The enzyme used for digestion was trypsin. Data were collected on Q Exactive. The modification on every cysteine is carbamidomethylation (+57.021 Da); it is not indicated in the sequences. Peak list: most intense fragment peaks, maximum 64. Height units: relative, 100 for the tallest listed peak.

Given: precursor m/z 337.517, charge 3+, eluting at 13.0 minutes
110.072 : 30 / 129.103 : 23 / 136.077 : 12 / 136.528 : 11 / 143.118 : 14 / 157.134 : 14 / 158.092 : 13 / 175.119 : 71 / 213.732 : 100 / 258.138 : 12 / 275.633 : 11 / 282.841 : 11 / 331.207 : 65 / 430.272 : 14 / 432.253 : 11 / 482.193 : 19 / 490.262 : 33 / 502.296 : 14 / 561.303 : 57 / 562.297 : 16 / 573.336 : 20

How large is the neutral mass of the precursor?
Subtract 1.00728 from the m/z and multiply the result by 3: 1009.529 Da.

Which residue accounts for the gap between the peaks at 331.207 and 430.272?
The two peaks differ by 99.065; this matches valine (V), residue mass 99.068.

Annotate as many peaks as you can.
H immonium at 110.072 | y1-NH3 at 158.092 | y1 at 175.119 | y3 at 331.207 | y4 at 430.272 | b4 at 482.193

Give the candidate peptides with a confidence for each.
TEHNVVGVR [near certain, 98%]

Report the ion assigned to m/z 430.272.
Identity of m/z 430.272: y4 - the last 4 residues (VGVR), charge 1+.

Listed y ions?
y1, y3 and y4.

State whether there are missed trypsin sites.
Zero missed sites.

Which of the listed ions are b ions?
b4.